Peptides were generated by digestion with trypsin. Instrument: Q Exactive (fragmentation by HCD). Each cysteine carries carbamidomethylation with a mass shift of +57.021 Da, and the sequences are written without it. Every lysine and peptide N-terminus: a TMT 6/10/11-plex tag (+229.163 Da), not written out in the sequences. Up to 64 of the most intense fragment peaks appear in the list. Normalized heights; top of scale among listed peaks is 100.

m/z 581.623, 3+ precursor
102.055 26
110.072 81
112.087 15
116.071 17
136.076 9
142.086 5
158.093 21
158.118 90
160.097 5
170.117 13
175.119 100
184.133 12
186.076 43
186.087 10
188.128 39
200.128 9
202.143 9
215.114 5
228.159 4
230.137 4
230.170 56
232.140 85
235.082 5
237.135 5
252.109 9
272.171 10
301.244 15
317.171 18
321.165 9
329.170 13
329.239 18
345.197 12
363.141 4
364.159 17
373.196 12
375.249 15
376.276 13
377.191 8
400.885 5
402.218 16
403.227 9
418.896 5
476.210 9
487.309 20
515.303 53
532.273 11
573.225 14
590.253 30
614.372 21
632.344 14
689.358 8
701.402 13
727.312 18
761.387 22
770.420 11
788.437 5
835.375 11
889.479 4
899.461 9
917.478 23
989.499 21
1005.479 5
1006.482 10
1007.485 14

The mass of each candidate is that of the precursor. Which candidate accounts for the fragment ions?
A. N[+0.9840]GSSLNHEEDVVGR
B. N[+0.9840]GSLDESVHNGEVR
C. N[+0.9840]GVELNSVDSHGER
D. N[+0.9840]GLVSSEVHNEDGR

The answer is N[+0.9840]GLVSSEVHNEDGR, option D. Matched b and y ions stand at 5 for A, 4 for B, 3 for C and 13 for D.

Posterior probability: 99%
Assignments:
  102.055 Imm-E
  110.072 Imm-H
  112.087 Imm-R-NH3
  158.093 y1-NH3
  175.119 y1
  215.114 y2-NH3
  230.170 tag ion
  232.140 y2
  237.135 internal VH
  252.109 internal HN
  345.197 b1
  364.159 y6 2+
  402.218 b2
  476.210 y4
  487.309 a3
  515.303 b3
  573.225 y5-NH3
  590.253 y5
  614.372 b4
  701.402 b5
  727.312 y6
  770.420 b6-H2O
  788.437 b6
  889.479 a7
  899.461 b7-H2O
  917.478 b7